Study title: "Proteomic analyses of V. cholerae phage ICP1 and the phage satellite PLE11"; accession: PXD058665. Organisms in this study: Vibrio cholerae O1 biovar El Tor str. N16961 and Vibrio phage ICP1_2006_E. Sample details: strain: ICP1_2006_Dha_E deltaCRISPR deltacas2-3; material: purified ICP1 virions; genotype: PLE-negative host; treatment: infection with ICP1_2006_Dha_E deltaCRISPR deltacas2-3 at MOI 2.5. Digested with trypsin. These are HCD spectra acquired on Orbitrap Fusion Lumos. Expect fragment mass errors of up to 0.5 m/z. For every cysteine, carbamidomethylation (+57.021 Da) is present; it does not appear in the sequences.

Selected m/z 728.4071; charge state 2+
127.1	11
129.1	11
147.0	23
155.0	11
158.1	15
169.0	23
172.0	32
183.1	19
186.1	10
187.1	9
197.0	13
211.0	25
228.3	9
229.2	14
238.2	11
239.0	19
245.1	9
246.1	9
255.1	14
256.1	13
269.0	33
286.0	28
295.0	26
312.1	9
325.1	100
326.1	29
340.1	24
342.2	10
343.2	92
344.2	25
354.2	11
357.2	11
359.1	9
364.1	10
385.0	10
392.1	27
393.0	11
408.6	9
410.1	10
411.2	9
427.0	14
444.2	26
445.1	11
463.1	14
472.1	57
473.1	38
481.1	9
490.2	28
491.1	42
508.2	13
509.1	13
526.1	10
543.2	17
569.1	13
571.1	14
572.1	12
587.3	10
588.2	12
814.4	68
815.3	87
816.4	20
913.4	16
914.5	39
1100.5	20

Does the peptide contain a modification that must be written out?
No modifications to list.

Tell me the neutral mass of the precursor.
1454.800 Da, which is the difference m/z − 1.00728 multiplied by 2.

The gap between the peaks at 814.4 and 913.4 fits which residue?
The spacing comes out at 99.0. That corresponds to valine (V), residue mass 99.1.

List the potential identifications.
{"GNNASVVPINFPVK": "99%"}

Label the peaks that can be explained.
y3-H2O 325.1, y3 343.2, y7 814.4, b3-NH3 269.0, b2 172.0, y4 490.2, b3 286.0, b5 444.2, b4-NH3 340.1, y1 147.0, b6 543.2, y8 913.4, b5-NH3 427.0, b2-NH3 155.0, b4 357.2, y1-H2O 129.1, b6-NH3 526.1, y5-NH3 587.3, y2 246.1